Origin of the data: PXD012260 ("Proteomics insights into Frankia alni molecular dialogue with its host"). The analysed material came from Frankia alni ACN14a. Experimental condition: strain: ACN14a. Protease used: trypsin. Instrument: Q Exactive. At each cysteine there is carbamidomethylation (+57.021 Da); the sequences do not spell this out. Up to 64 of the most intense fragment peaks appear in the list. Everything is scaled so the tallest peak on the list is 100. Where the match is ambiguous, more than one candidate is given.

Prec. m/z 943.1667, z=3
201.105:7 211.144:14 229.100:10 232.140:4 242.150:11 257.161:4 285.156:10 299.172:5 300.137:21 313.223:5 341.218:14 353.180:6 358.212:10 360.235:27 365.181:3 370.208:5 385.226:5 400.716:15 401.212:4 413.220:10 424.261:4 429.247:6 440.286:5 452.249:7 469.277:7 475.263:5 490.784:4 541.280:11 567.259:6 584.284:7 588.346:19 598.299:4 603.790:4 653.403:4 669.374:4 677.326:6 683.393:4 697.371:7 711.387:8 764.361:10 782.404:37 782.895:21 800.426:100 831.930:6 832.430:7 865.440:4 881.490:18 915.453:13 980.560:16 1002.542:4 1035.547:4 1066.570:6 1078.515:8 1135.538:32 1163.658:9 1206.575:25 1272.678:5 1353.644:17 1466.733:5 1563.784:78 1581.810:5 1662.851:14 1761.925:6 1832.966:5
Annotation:
232.140 → y2
360.235 → y3
475.263 → y4
588.346 → y5
800.426 → y7
400.716 → y7(2+)
915.453 → y8
1078.515 → y9
1135.538 → y10
1206.575 → y11
603.790 → y11(2+)
1353.644 → y12
677.326 → y12(2+)
1466.733 → y13
1563.784 → y14
1662.851 → y15
831.930 → y15(2+)
1761.925 → y16
1832.966 → y17
285.156 → b3
584.284 → b6
697.371 → b7
1066.570 → b11
365.181 → b4-NH3
567.259 → b6-NH3
257.161 → a3
669.374 → a7
201.105 → internal PM-CO
211.144 → internal LP
229.100 → internal PM
242.150 → internal LQ
299.172 → internal LQG
300.137 → internal PMA
341.218 → internal GLAV
358.212 → internal PLF
370.208 → internal ALQG
413.220 → internal LPMA
429.247 → internal PLFA
541.280 → internal PMALQ
598.299 → internal PMALQG
832.430 → y15(2+) iso1
Top candidate: GNLPMALQGLAVVPLFAGYDPDLDKGR
Estimated confidence: firm
Modified residues: none
Elemental formula: C128H203N33O37S
Monoisotopic mass: 2826.4738 Da
Precursor mass error: +1.6 ppm
Intensity explained: 74%
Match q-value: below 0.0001
Protein: Proteasome subunit beta (prcB, Q0RLT7)
Protein positions: 141-167
Observed mass: 2826.478 Da